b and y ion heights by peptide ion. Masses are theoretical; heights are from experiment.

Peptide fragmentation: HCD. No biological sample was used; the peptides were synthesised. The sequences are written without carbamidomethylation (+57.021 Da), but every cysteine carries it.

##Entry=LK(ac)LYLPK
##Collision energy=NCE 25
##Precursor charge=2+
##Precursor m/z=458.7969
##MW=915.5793
147.113/0.100 y1
244.166/0.740 y2
284.197/0.680 b2
357.250/0.150 y3
397.281/0.170 b3
402.255/0.150 y6²⁺
520.313/0.190 y4
560.344/0.180 b4
633.397/1.000 y5
673.428/0.120 b5
803.503/0.350 y6

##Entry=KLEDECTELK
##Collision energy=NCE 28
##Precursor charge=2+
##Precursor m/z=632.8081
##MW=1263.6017
147.113/0.575 y1
242.186/0.425 b2
260.197/0.957 y2
371.229/0.255 b3
389.239/0.085 y3
486.256/0.341 b4
490.287/0.085 y4
503.213/0.043 b8²⁺
568.761/0.064 y9²⁺
615.298/0.170 b5
650.318/0.192 y5
775.329/0.043 b6
779.360/0.362 y6
876.377/0.085 b7
894.387/0.341 y7
1005.419/0.638 b8
1023.430/1.000 y8
1118.503/0.277 b9
1136.514/0.894 y9

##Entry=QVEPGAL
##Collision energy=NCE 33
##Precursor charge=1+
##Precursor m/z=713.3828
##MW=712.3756
132.102/0.040 y1
203.139/0.090 y2
228.134/0.140 b2
260.160/0.060 y3
357.177/0.120 b3
357.213/1.000 y4
486.256/0.030 y5

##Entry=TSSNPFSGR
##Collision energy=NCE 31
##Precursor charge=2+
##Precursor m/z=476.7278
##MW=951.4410
175.119/0.110 y1
189.087/0.240 b2
232.140/0.060 y2
282.150/0.290 y5²⁺
319.172/0.100 y3
339.172/0.010 y6²⁺
466.241/0.100 y4
563.294/1.000 y5
677.337/0.200 y6
764.369/0.460 y7
851.401/0.080 y8

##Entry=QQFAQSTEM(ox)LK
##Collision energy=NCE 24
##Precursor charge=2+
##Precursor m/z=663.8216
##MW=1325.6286
147.113/0.080 y1
257.124/0.320 b2
260.197/0.080 y2
404.193/0.110 b3
407.232/0.090 y3
426.710/0.040 y7²⁺
462.229/0.030 y8²⁺
475.230/0.120 b4
535.763/0.180 y9²⁺
536.275/0.160 y4
599.792/0.030 y10²⁺
637.323/0.250 y5
724.355/1.000 y6
852.413/0.590 y7
923.450/0.580 y8
1070.519/0.720 y9
1180.530/0.020 b10
1198.577/0.020 y10

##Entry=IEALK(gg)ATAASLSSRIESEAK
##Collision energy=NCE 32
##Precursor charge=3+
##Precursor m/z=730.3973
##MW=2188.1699
147.113/0.100 y1
218.150/0.190 y2
243.134/0.400 b2
314.171/0.390 b3
434.225/0.070 y4
560.304/0.020 y10²⁺
563.267/0.020 y5
603.820/0.060 y11²⁺
639.338/0.090 y12²⁺
669.393/0.060 b5
674.857/0.150 y13²⁺
725.381/0.380 y14²⁺
740.430/0.030 b6
757.420/0.020 b14²⁺
760.899/1.000 y15²⁺
881.968/0.590 y16²⁺
912.515/0.030 b8
919.484/0.040 y8
938.510/0.230 y17²⁺
974.029/0.420 y18²⁺
1006.516/0.050 y9
1038.550/0.130 y19²⁺
1119.600/0.030 y10
1206.632/0.070 y11
1277.670/0.070 y12
1348.707/0.040 y13
1449.754/0.070 y14
1520.792/0.050 y15

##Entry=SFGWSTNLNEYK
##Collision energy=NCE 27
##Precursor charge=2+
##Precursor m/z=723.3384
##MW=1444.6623
147.113/0.090 y1
235.108/0.370 b2
292.129/0.290 b3
310.176/0.180 y2
439.219/0.060 y3
478.208/0.140 b4
553.262/0.170 y4
565.241/0.040 b5
577.777/0.060 y9²⁺
606.288/0.030 y10²⁺
666.346/0.100 y5
679.822/0.020 y11²⁺
780.389/0.140 y6
881.436/0.300 y7
893.415/0.010 b8
968.468/1.000 y8
1154.548/0.140 y9
1211.569/0.550 y10